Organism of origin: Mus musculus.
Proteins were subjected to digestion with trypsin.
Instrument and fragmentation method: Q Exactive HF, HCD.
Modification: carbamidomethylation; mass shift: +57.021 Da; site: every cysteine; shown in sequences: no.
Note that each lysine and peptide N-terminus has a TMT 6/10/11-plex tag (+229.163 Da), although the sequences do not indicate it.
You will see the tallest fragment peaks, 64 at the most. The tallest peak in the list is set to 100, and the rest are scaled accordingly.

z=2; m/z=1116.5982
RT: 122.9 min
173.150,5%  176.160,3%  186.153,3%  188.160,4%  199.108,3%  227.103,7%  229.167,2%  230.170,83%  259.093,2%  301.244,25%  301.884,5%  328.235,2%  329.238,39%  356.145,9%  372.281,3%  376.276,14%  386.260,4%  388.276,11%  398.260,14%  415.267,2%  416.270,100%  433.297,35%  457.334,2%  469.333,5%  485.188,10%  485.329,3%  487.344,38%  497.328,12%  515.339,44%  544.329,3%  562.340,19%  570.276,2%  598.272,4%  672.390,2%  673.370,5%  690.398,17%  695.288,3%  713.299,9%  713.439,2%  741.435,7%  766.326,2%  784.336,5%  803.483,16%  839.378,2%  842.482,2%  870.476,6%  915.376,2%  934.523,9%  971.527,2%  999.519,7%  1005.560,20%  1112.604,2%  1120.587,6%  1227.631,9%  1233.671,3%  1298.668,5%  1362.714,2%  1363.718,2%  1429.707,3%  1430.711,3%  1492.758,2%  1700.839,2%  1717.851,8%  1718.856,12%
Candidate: VSVPEEELDAMLQEGK - 0.99
Mods: only the fixed ones
Elemental formula: C91[13C]8H164N20[15N]2O33S
Error: +2.6 ppm
Explained intensity: 91%
Backbone bonds with an ion: 14 of 15
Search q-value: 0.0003
Protein: Myosin regulatory light chain 2, atrial isoform (Myl7, Q9QVP4)
Measured neutral mass: 2231.182 Da
Assignments: 376.276: y1; 433.297: y2; 562.340: y3; 690.398: y4; 803.483: y5; 934.523: y6; 1005.560: y7; 1120.587: y8; 1233.671: y9; 1362.714: y10; 1717.851: y13; 329.238: b1; 416.270: b2; 515.339: b3; 741.435: b5; 870.476: b6; 999.519: b7; 1112.604: b8; 1227.631: b9; 1298.668: b10; 1429.707: b11; 544.329: y3-18; 672.390: y4-18; 673.370: y4-17; 1700.839: y13-17; 398.260: b2-18; 497.328: b3-18; 301.244: a1; 388.276: a2; 487.344: a3; 713.439: a5; 842.482: a6; 971.527: a7; 199.108: internal-PE-28; 227.103: internal-PE; 259.093: internal-EE; 356.145: internal-PEE; 485.188: internal-PEEE; 598.272: internal-PEEEL; 713.299: internal-PEEELD; 230.170: whole tag; 1363.718: y10 isotope; 1430.711: b11 isotope; 1718.856: y13 isotope